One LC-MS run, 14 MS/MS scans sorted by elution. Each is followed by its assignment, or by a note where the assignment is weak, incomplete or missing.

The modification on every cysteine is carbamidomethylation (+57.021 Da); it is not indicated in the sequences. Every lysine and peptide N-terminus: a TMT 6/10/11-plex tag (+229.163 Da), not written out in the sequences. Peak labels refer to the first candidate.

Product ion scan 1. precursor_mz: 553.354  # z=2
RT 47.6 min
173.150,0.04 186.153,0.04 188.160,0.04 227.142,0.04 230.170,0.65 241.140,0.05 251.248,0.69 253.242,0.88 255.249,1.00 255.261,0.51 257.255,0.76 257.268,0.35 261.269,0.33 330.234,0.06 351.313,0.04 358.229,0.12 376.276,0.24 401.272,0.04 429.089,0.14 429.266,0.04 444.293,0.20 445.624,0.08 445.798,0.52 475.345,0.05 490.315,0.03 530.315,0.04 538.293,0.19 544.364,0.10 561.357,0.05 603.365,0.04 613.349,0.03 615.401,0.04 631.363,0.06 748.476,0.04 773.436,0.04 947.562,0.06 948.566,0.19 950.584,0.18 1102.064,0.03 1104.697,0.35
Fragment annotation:
376.276	y1 +K
475.345	y2 +V
748.476	y5 +ATT
358.229	b2 +GA
429.266	b3 +A
530.315	b4 +T
631.363	b5 +T
613.349	b5-H2O
330.234	a2
401.272	a3
603.365	a5
230.170	cleaved tag
Interpretation: GAATTVK (confidence 0.40) or GAATVTK (confidence 0.05) or other (confidence 0.55)
Precursor neutral mass: 1104.693 Da

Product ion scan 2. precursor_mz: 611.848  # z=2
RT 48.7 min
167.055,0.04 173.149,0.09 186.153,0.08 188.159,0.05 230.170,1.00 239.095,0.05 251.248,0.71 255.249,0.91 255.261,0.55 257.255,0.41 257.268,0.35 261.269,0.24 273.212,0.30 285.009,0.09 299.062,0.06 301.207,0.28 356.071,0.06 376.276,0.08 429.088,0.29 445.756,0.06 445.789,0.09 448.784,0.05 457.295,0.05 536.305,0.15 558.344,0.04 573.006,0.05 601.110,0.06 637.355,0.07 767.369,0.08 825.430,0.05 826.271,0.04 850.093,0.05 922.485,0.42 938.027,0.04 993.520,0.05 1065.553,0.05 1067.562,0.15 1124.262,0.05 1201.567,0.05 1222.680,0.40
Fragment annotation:
376.276	y1 +K
536.305	y2 +C
637.355	y3 +T
825.430	y5 +ST
922.485	y6 +P
301.207	b1 +A
273.212	a1
457.295	a3
1222.680	prec
230.170	cleaved tag
Interpretation: APSTTCK (confidence 0.75) or other (confidence 0.25)
Precursor neutral mass: 1221.681 Da

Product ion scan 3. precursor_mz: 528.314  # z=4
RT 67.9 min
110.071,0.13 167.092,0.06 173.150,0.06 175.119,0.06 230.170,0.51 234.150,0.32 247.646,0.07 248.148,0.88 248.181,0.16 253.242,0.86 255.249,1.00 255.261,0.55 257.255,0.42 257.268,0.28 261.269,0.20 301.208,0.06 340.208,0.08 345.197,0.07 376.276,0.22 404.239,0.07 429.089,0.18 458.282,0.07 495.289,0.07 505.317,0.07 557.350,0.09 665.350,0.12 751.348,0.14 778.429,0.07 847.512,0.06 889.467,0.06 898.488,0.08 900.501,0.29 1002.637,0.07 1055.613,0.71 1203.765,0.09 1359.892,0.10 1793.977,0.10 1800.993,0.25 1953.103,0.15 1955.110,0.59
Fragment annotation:
376.276	y1 +K
1002.637	y5
1359.892	y6 +K
345.197	b1 +D
751.348	b5
1055.613	prec++
230.170	cleaved tag
Interpretation: DGSFDKPGKDK (confidence 0.75) or other (confidence 0.25)
Precursor neutral mass: 2109.227 Da

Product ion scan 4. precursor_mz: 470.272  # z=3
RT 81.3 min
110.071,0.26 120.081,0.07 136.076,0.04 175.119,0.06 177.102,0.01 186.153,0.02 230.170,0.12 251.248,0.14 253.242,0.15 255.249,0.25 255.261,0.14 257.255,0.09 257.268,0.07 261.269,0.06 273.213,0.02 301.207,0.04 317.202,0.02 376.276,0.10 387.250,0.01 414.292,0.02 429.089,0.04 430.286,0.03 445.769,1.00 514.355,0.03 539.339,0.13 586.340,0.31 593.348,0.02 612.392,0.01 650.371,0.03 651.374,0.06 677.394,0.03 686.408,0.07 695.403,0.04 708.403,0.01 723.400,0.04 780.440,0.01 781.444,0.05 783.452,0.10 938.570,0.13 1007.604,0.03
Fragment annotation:
376.276	y1 +K
539.339	y2 +Y
686.408	y3 +F
301.207	b1 +A
414.292	b2 +I
586.340	b4 +GD
723.400	b5 +H
273.213	a1
695.403	a5
110.071	immonium H
120.081	immonium F
136.076	immonium Y
230.170	cleaved tag
Interpretation: AIGDHFYK (confidence 0.95)
Calculated monoisotopic mass: 1407.7916 Da | Matched intensity: 32% | Protein's organism: Cyprinodon variegatus | Precursor neutral mass: 1407.794 Da

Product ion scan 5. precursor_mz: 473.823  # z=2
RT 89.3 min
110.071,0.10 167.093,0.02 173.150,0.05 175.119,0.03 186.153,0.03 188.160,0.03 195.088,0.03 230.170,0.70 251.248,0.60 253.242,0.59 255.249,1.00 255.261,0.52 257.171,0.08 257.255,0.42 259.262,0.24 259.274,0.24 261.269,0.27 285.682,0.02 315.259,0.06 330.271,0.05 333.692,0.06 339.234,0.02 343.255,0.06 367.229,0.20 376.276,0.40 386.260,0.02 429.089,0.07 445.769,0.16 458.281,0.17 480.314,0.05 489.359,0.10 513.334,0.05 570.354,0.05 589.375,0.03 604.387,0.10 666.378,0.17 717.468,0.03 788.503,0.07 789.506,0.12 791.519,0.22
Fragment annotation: no assignments
Interpretation: none found
Precursor neutral mass: 945.631 Da

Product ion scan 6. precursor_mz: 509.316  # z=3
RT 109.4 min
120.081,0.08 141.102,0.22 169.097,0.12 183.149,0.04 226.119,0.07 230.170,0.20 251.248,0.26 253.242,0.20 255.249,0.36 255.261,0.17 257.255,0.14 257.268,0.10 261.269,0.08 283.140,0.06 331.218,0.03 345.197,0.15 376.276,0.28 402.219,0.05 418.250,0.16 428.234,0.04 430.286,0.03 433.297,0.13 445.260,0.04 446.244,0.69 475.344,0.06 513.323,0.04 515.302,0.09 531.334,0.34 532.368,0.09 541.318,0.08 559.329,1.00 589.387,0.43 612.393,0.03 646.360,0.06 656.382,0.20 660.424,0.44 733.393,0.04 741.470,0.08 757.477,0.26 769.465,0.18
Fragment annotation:
376.276	y1 +K
475.344	y2 +V
532.368	y3 +G
589.387	y4 +G
660.424	y5 +A
757.477	y6 +P
345.197	b1 +D
446.244	b2 +T
559.329	b3 +I
656.382	b4 +P
769.465	b5 +I
428.234	b2-H2O
541.318	b3-H2O
418.250	a2
531.334	a3
741.470	a5
141.102	int. PA-CO
169.097	int. PA
226.119	int. PAG
283.140	int. PAGG
230.170	cleaved tag
Interpretation: DTIPIPAGGVK (confidence 0.99)
Calculated monoisotopic mass: 1524.9281 Da | Matched intensity: 72% | Protein's organism: Cyprinodon variegatus | Precursor neutral mass: 1524.926 Da

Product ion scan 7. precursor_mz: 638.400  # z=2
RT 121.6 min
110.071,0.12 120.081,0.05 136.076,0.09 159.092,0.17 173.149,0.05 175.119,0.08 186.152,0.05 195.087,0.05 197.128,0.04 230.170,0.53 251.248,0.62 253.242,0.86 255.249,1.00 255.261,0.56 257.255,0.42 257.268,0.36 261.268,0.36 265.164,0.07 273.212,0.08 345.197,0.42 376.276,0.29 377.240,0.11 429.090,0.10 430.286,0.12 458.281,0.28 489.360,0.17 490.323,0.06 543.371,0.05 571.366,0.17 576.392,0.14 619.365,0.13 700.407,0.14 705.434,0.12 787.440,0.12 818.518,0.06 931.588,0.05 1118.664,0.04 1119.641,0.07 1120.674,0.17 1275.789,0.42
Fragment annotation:
376.276	y1 +K
489.360	y2 +L
576.392	y3 +S
705.434	y4 +E
818.518	y5 +I
345.197	b1 +D
458.281	b2 +L
571.366	b3 +I
700.407	b4 +E
787.440	b5 +S
430.286	a2
543.371	a3
1275.789	prec
230.170	cleaved tag
Interpretation: DLIESLK (confidence 0.90)
Calculated monoisotopic mass: 1274.7851 Da | Matched intensity: 34% | Protein's organism: Cyprinodon variegatus | Precursor neutral mass: 1274.785 Da

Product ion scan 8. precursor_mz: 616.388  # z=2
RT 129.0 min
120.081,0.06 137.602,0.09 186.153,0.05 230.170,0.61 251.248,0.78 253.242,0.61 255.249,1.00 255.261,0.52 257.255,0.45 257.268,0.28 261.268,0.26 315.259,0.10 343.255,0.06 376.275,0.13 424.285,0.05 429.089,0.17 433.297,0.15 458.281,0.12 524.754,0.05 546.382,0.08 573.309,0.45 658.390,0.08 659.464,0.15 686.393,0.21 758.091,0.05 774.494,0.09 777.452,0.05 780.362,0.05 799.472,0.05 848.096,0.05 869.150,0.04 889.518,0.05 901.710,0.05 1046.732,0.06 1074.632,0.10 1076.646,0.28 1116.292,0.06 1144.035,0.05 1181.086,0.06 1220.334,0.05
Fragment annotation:
376.275	y1 +K
433.297	y2 +G
546.382	y3 +I
659.464	y4 +L
774.494	y5 +D
889.518	y6 +D
343.255	b1 +L
458.281	b2 +D
573.309	b3 +D
686.393	b4 +L
799.472	b5 +I
315.259	a1
230.170	cleaved tag
Interpretation: LDDLIGK (confidence 0.90)
Calculated monoisotopic mass: 1230.7589 Da | Matched intensity: 29% | Protein's organism: Cyprinodon variegatus | Precursor neutral mass: 1230.761 Da

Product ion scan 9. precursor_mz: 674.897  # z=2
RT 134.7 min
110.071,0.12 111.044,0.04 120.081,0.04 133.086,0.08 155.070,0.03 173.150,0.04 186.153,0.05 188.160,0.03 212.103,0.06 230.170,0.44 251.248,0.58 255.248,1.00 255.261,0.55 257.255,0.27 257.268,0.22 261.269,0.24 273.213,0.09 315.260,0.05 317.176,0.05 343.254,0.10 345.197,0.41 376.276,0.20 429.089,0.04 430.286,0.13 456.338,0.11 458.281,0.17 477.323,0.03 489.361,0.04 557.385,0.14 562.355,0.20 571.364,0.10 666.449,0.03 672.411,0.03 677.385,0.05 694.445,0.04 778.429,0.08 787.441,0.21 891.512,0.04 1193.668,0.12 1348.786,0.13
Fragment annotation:
376.276	y1 +K
562.355	y2 +W
677.385	y3 +D
778.429	y4 +T
891.512	y5 +L
345.197	b1 +D
458.281	b2 +I
571.364	b3 +L
672.411	b4 +T
787.441	b5 +D
430.286	a2
1348.786	prec
230.170	cleaved tag
Interpretation: DILTDWK (confidence 0.95)
Calculated monoisotopic mass: 1347.7804 Da | Matched intensity: 34% | Protein's organism: Cyprinodon variegatus | Precursor neutral mass: 1347.779 Da

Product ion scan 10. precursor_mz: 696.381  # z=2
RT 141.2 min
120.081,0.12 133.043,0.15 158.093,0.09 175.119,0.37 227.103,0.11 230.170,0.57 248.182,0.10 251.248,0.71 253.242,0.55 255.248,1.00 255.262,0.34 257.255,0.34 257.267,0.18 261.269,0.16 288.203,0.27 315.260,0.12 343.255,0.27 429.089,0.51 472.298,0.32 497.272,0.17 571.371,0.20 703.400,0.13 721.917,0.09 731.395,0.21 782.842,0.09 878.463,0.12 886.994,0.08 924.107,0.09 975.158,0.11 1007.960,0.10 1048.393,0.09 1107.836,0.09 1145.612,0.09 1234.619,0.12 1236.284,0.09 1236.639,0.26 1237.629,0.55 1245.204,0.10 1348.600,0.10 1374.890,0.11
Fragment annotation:
175.119	y1 +R
288.203	y2 +L
343.255	b1 +L
472.298	b2 +E
571.371	b3 +V
731.395	b4 +C
878.463	b5 +F
158.093	y1-NH3
497.272	y4-NH3
315.260	a1
703.400	a4
120.081	immonium F
133.043	immonium C(cam)
230.170	cleaved tag
Interpretation: LEVCFPELR (confidence 0.95)
Calculated monoisotopic mass: 1390.7482 Da | Matched intensity: 34% | Protein's organism: Cyprinodon variegatus | Precursor neutral mass: 1390.747 Da

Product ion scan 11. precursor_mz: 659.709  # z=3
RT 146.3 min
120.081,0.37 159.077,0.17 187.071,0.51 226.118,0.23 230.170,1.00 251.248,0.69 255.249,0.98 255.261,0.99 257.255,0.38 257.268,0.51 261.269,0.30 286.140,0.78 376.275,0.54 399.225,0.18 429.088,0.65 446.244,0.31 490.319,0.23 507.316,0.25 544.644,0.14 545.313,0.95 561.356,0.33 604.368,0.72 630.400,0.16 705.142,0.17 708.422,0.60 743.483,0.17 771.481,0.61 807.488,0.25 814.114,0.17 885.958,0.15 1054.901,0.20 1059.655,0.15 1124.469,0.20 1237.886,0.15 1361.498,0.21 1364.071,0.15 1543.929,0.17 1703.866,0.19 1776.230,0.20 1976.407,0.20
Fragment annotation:
376.275	y1 +K
507.316	y2 +M
604.368	y3 +P
446.244	b2 +DT
545.313	b3 +V
771.481	b5 +LL
743.483	a5
120.081	immonium F
230.170	cleaved tag
Interpretation: DTVLLPQTEFPMK (confidence 0.85) or other (confidence 0.15)
Calculated monoisotopic mass: 1976.1058 Da | Matched intensity: 32% | Precursor neutral mass: 1976.105 Da

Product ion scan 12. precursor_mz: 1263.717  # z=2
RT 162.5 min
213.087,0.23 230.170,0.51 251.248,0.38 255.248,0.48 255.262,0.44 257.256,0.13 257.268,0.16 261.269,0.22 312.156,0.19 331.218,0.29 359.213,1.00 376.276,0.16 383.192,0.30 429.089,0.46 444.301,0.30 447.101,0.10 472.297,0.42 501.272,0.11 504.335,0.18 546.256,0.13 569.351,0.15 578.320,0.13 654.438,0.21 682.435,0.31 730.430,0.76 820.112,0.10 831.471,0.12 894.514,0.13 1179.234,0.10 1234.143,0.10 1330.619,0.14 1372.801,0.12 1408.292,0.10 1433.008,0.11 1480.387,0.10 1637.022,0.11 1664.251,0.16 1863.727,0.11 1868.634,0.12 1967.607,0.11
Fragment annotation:
376.276	y1 +K
504.335	y2 +Q
730.430	y4 +PE
831.471	y5 +T
359.213	b1 +E
472.297	b2 +I
569.351	b3 +P
682.435	b4 +L
894.514	b6 +PD
331.218	a1
444.301	a2
654.438	a4
213.087	int. PD
312.156	int. PDV
383.192	int. PDVA
546.256	int. PDVAY
230.170	cleaved tag
Interpretation: EIPLPDVAYVQQLTPEQK (confidence 0.99)
Calculated monoisotopic mass: 2525.4147 Da | Matched intensity: 57% | Protein's organism: Cyprinodon variegatus | Precursor neutral mass: 2525.419 Da

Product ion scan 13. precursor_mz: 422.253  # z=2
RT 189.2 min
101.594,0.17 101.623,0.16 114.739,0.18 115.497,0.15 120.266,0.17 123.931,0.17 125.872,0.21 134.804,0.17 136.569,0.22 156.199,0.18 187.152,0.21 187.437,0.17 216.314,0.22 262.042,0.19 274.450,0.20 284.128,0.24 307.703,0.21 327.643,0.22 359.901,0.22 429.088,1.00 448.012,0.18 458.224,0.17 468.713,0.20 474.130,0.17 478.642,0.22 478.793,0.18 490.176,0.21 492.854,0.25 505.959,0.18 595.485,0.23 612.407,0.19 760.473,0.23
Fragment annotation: no assignments
Interpretation: none found
Precursor neutral mass: 842.491 Da

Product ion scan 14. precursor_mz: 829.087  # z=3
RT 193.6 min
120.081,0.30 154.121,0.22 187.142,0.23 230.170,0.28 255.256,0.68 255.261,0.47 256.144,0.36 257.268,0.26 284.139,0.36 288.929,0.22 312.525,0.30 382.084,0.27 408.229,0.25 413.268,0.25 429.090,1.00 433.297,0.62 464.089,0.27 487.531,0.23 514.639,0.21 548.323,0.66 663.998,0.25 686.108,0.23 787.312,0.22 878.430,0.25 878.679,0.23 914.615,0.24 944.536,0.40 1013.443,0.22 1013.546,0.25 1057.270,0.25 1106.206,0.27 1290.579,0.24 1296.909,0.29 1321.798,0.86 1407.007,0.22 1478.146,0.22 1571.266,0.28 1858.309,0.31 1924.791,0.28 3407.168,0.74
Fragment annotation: no assignments
Interpretation: none found
Precursor neutral mass: 2484.239 Da

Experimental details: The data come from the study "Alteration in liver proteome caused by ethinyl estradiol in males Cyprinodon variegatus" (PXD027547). Biological source: Cyprinodon variegatus. The study asks how the synthetic estrogen ethinyl estradiol changes the liver proteome of adult male sheepshead minnow. Fish were exposed to 100 ng/L ethinyl estradiol or a DMSO solvent control for 7 days. Five pools per treatment, each of three fish, were labelled in one TMT10-plex set and split into 8 fractions. Conditions of this sample: run type: fraction series; material: liver; sex: male; TMT mix: 5 ethinyl estradiol 100 ng/L pools and 5 solvent control (DMSO) pools; time: 7 days exposure. The protein sample was treated with trypsin for digestion. The mass spectrometer used for acquisition was LTQ Orbitrap Elite.